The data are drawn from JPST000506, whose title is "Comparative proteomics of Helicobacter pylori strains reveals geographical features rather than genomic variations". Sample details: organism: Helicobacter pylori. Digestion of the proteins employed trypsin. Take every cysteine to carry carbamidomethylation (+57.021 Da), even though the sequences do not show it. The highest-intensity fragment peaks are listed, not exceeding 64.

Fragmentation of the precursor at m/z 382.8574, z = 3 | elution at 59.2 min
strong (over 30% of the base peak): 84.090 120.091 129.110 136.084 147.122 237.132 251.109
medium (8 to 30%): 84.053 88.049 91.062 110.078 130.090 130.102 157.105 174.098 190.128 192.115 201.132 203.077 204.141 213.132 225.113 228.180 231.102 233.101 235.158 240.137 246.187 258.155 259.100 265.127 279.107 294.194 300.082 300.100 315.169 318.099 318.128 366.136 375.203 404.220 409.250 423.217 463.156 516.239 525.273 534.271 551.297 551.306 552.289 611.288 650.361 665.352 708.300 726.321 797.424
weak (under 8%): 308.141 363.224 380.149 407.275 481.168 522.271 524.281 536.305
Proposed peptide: GVTYDSDYVK, probability 85%
Formula: C51H75N11O19
Theoretical neutral mass: 1145.5241 Da
Precursor mass error: +22.9 ppm
Bond coverage: 7 of 9
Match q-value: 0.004
Observed mass: 1145.550 Da
Order not shown by the fragments: G1-V2, V9-K10
Matched peaks: 246.187 -> y2 | 409.250 -> y3 | 524.281 -> y4 | 611.288 -> y5 | 726.321 -> y6 | 157.105 -> b2 | 258.155 -> b3 | 130.090 -> y1-NH3 | 708.300 -> y6-H2O | 240.137 -> b3-H2O